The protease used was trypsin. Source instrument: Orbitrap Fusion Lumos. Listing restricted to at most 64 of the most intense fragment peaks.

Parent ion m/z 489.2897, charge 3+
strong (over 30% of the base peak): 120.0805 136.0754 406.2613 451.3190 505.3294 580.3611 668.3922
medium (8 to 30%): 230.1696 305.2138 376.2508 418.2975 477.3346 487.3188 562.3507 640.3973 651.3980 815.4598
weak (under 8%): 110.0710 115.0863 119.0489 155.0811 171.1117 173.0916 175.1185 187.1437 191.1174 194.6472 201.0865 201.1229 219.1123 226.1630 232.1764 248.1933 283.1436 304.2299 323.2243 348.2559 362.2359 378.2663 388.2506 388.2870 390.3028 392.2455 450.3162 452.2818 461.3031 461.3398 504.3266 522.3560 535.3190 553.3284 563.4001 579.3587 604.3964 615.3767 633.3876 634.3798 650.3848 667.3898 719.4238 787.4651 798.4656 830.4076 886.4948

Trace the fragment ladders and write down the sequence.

In neutral form, the 3+ precursor at m/z 489.2897 has a mass of 1464.847 Da.

The y ladder begins at 19.018 (water plus a proton) and is read from the C-terminus:
y1 451.3190: +432.3012 = K(+304.21)
y2 580.3611: +129.0421 = E
y3 651.3980: +71.0369 = A
y4 798.4656: +147.0676 = F
From the final y ion to the full peptide (MH+): 667.39 = residues not identified by this step

b series, N-terminal residue first, counted from a proton (1.007):
b1 406.2613: +405.2540 = T with the terminal +304.21
b2 505.3294: +99.0681 = V
b3 668.3922: +163.0628 = Y
b4 815.4598: +147.0676 = F
b5 886.4948: +71.0350 = A
From the last b ion to the whole peptide (MH+ - H2O): 561.35 = a gap that fits E + K(+304.21) (order open)

We match the spectrum to [TMTpro]-TVYFAEK[TMTpro], calculated mass 1464.847 Da.

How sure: 99%
Explained peaks: 120.0805 F immonium; 136.0754 Y immonium; 173.0916 int AE-CO; 191.1174 int FA-CO; 201.0865 int AE; 219.1123 int FA; 226.1630 y1²⁺; 305.2138 whole tag; 378.2663 a1; 406.2613 b1; 451.3190 y1; 477.3346 a2; 487.3188 b2-H2O; 505.3294 b2; 562.3507 y2-H2O; 580.3611 y2; 633.3876 y3-H2O; 640.3973 a3; 650.3848 b3-H2O; 651.3980 y3; 668.3922 b3; 787.4651 a4; 798.4656 y4; 815.4598 b4; 886.4948 b5